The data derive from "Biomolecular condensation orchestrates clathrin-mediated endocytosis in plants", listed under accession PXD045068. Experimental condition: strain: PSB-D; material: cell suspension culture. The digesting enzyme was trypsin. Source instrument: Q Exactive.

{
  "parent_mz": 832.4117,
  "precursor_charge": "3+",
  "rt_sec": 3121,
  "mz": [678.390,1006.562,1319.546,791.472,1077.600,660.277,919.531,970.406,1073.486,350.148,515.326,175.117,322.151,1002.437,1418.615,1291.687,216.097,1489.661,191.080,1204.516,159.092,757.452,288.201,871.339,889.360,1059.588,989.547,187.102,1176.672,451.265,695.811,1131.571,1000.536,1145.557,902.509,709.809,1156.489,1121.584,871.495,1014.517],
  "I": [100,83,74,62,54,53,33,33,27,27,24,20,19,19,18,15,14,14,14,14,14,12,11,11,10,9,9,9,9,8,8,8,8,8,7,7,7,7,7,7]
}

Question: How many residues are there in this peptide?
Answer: The peptide is 21 residues long.

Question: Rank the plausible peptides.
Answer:
1) YWVDGHMLAMDVASQIYNILR - 99%

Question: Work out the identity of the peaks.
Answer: imm(W) (159.092) | y1 (175.117) | int SQ (216.097) | y2 (288.201) | a2 (322.151) | b2 (350.148) | y4 (515.326) | b11++ (660.277) | y5 (678.390) | b12++ (709.809) | y6 (791.472) | b7 (889.360) | y7-NH3 (902.509) | y7 (919.531) | b8 (1002.437) | y8 (1006.562) | y9-H2O (1059.588) | b9 (1073.486) | y9 (1077.600) | y10 (1176.672) | b10 (1204.516) | y11 (1291.687) | b11 (1319.546) | b12 (1418.615) | b13 (1489.661)